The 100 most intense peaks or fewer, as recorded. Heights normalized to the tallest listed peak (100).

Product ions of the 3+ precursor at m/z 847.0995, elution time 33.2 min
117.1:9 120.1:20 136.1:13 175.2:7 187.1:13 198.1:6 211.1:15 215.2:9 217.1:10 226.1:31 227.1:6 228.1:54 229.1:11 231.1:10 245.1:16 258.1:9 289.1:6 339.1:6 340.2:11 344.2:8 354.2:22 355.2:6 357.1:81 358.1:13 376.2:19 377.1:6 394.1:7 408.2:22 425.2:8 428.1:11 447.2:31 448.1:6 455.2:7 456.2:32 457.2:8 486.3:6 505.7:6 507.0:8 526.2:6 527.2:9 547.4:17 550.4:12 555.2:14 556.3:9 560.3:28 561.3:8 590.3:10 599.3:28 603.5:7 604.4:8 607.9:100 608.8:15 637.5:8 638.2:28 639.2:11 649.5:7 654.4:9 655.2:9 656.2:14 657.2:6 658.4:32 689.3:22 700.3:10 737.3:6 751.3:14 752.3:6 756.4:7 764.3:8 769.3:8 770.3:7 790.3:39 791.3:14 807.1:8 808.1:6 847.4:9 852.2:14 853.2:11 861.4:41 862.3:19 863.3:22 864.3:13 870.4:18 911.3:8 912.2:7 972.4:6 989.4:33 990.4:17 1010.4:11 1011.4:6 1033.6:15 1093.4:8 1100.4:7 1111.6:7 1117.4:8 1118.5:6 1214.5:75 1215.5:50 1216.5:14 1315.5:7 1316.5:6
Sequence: VQEVPFYFTLTPQQATEIASNR
ID confidence: firm
Alternatives: nothing close
PTMs: none
Formula: C115H175N29O36
Calculated monoisotopic mass: 2538.2755 Da
Backbone bonds with an ion: 19 of 21
Stretches of unproven order: V1-Q2, P5-F6
Peak identities: 175.2 [y1], 289.1 [y2], 376.2 [y3], 447.2 [y4], 560.3 [y5], 689.3 [y6], 790.3 [y7], 861.4 [y8], 989.4 [y9], 1117.4 [y10], 1214.5 [y11], 607.9 [y11++], 1315.5 [y12], 658.4 [y12++], 228.1 [b2], 357.1 [b3], 456.2 [b4], 700.3 [b6], 863.3 [b7], 1010.4 [b8], 1111.6 [b9], 972.4 [y9-NH3], 1100.4 [y10-NH3], 756.4 [y14-H2O++], 1033.6 [y18-H2O++], 211.1 [b2-NH3], 339.1 [b3-H2O], 340.2 [b3-NH3], 1093.4 [b9-H2O], 654.4 [b11-H2O++], 120.1 [immonium F], 136.1 [immonium Y], 377.1 [y3 13C], 448.1 [y4 13C], 457.2 [b4 13C], 561.3 [y5 13C], 791.3 [y7 13C], 862.3 [y8 13C], 864.3 [b7 13C], 1011.4 [b8 13C], 1118.5 [y10 13C], 1215.5 [y11 13C], 1316.5 [y12 13C]

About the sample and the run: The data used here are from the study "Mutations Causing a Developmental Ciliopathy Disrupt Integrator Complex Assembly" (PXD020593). Species in the dataset: Drosophila melanogaster and Homo sapiens. Sample details: strain: S2. Digested with trypsin. Analysis was carried out on Orbitrap Fusion. The fragment scans are low resolution (about ±0.5 m/z).